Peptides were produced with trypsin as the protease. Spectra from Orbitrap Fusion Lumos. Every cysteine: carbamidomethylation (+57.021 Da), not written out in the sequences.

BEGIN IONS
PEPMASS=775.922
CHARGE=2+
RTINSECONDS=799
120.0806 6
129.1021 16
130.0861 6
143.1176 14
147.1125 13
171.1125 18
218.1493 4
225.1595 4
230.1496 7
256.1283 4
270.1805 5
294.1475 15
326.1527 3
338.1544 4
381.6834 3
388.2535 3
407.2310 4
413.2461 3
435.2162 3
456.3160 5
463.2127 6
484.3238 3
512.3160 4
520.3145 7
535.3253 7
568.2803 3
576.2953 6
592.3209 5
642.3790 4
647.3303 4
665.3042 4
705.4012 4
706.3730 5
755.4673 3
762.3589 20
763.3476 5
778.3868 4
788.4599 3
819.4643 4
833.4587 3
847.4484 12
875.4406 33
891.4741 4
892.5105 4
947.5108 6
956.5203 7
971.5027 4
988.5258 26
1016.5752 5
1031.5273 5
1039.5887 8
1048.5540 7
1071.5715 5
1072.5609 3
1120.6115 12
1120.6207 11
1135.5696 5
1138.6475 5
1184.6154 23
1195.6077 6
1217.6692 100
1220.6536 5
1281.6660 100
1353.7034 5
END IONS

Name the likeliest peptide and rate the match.
GLVPPMHLADILM[Oxidation]K [confident]

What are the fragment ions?
129.1021 → y1-H2O
130.0861 → y1-NH3
143.1176 → a2
147.1125 → y1
171.1125 → b2
230.1496 → y2-CH4SO
270.1805 → b3
294.1475 → y2
326.1527 → int PPM
407.2310 → y3
456.3160 → y4-CH4SO
463.2127 → int PPMH
520.3145 → y4
576.2953 → int PPMHL
642.3790 → y6-CH4SO
647.3303 → int PPMHLA
665.3042 → int PMHLAD
706.3730 → y6
755.4673 → y7-CH4SO
819.4643 → y7
956.5203 → y8
1031.5273 → b10
1120.6115 → y10-CH4SO
1184.6154 → y10
1217.6692 → y11-CH4SO
1281.6660 → y11

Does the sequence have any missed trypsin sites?
Zero.

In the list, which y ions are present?
y1, y2, y3, y4, y6, y7, y8, y10 and y11.

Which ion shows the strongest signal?
Assignment for m/z 1281.6660: y11, i.e. the last 11 residues (PPMHLADILMK), charge 1+.